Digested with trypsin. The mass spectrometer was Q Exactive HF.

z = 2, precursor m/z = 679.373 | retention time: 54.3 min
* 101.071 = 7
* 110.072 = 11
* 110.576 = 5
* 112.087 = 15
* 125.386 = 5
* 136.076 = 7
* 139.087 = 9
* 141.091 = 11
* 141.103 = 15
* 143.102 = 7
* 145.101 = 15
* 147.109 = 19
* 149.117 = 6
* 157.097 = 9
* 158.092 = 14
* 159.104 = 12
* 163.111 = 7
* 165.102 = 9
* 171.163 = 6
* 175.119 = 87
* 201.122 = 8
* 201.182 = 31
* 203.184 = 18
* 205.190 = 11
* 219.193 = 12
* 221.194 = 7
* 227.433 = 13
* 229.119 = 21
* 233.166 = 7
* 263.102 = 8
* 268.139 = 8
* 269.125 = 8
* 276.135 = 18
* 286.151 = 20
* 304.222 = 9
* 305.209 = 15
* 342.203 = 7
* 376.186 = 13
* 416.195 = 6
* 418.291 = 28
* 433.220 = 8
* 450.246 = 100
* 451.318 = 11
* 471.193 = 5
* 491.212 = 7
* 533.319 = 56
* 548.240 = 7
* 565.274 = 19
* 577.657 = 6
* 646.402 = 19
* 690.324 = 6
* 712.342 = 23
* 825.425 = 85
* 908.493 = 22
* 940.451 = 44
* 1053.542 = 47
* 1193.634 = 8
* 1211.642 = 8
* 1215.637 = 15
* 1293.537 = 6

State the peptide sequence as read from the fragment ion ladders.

Charge 2+ and m/z 679.373 put the neutral mass of the precursor at 1356.731 Da.

y series, reading in from the C-terminus, initial value water plus a proton (19.018):
y1 175.119: +156.101 = R
y3 450.246: +275.127 = a gap that may be F + Q (this step gives no order)
y4 565.274: +115.028 = D
y5 712.342: +147.068 = F
y6 825.425: +113.083 = L/I
y7 940.451: +115.026 = D
From the end of the y ladder to the whole peptide (MH+): 417.29 = L/I with the terminal +304.21

The b-ion series, read from the N-terminus, with a start of 1.007 (one proton):
b1 418.291: +417.284 = L/I with the terminal +304.21
b2 533.319: +115.028 = D
b3 646.402: +113.083 = L/I
b5 908.493: +262.091 = a gap that may be D + F, or M + M (this step gives no order)
Final b -> MH+ less water: 431.24 = a gap that this step does not resolve

These singly charged ions give only part of the sequence: (+304.21)-LDLFD{275.127}R. L = Leu or Ile.

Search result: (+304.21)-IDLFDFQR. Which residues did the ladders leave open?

Gap 275.127 -> FQ (275.127)
Total: 1356.734 Da calculated, 1356.731 Da from the precursor.

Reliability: near certain, 99%
Marked peaks: [(450.246, "y(3)"), (175.119, "y(1)"), (825.425, "y(6)"), (533.319, "b(2)"), (940.451, "y(7)"), (418.291, "b(1)"), (712.342, "y(5)"), (908.493, "b(5)"), (229.119, "DL internal"), (286.151, "y(2)-NH3"), (646.402, "b(3)"), (565.274, "y(4)"), (276.135, "FQ internal"), (112.087, "imm. R-NH3"), (158.092, "y(1)-NH3"), (376.186, "DLF internal"), (201.122, "DL-CO internal"), (263.102, "FD internal"), (433.220, "y(3)-NH3"), (491.212, "DLFD internal"), (101.071, "imm. Q"), (548.240, "y(4)-NH3")]